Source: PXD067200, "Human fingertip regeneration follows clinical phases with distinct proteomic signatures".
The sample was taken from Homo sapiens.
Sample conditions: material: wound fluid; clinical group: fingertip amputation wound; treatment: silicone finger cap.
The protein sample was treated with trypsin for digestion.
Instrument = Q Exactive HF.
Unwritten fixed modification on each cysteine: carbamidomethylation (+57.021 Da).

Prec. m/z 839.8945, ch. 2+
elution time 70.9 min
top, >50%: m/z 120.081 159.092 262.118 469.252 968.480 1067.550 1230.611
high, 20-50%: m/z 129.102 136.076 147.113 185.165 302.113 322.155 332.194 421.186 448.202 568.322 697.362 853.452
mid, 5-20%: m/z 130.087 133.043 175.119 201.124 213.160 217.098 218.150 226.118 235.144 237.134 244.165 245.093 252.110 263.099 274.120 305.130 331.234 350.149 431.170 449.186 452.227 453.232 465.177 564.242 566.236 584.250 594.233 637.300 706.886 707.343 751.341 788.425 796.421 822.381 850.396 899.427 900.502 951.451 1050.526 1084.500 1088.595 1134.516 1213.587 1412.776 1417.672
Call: unknown
Precursor neutral mass: 1677.774 Da